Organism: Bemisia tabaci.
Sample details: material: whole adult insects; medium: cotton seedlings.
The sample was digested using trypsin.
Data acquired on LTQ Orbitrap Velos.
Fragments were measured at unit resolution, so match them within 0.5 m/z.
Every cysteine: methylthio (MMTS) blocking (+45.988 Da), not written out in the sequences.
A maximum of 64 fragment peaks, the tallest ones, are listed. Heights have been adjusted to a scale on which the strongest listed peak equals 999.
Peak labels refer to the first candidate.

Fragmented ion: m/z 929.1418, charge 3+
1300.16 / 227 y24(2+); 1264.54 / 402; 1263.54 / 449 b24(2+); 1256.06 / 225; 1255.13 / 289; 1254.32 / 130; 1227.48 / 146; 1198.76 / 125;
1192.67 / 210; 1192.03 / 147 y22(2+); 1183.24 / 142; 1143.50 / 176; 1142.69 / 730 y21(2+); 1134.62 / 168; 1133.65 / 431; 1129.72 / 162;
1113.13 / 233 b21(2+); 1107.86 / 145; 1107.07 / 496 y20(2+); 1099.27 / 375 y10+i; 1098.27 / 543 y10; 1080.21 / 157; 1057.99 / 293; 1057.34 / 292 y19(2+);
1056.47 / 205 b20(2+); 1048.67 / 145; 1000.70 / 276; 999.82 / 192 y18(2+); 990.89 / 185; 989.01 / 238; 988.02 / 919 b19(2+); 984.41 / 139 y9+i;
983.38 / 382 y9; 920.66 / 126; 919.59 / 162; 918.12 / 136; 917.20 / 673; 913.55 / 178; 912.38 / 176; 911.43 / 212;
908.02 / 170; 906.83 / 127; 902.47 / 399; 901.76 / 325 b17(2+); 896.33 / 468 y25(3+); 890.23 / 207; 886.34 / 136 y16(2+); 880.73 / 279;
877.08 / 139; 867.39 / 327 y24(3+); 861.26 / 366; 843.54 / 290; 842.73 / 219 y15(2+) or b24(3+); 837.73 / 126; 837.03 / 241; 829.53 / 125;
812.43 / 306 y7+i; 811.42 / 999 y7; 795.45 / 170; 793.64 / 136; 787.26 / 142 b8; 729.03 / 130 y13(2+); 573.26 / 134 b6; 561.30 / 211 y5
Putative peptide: VSSEVAVDKVSEVTEKDGN(+0.98)HITAEIK (prob. 95%)
Modifications: deamidation on N19
Theoretical neutral mass: 2784.4029 Da
Mass error: +0.2 ppm
From protein: Putative glutamic acid-rich protein (A0A7S5HG48)
Residues: 4-29
Taxon: Bemisia tabaci
Measured neutral mass: 2784.404 Da
Residues the ladder does not order: S3-E4, K9-V10, S11-V13, T14-K16, G18-N19, T22-E24, I25-K26